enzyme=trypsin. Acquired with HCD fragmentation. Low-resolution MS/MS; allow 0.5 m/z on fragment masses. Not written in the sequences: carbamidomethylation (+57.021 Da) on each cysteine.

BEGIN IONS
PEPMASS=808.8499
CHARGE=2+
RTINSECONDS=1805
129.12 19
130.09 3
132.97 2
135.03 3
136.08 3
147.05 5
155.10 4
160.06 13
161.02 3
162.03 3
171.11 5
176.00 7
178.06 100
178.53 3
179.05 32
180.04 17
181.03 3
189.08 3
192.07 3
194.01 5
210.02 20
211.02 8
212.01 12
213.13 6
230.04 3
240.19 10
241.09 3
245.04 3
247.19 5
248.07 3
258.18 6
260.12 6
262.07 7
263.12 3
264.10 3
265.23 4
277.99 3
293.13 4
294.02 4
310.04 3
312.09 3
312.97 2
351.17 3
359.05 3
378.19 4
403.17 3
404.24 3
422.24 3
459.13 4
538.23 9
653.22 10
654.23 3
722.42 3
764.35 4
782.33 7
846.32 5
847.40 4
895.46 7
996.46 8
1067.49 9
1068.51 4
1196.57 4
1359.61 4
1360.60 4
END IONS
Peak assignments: 147.05 [y1] | 378.19 [y3] | 538.23 [y4] | 653.22 [y5] | 782.33 [y6] | 895.46 [y7] | 996.46 [y8] | 1067.49 [y9] | 1196.57 [y10] | 1359.61 [y11] | 258.18 [b2] | 722.42 [b6] | 129.12 [y1-H2O] | 764.35 [y6-H2O] | 240.19 [b2-H2O] | 403.17 [b3-H2O] | 404.24 [b3-NH3] | 136.08 [imm(Y)] | 654.23 [y5 13C] | 1068.51 [y9 13C] | 1360.60 [y11 13C]
Proposed peptides:
#1 KEYEATLEDCCAK (confident, 99%)
Modifications: only the fixed ones | Molecular formula: C66H105N17O26S2 | Calculated mass: 1615.6858 Da | Intensity explained: 28% | Bond coverage: 10 of 12 | Specificity: one end was not made by the enzyme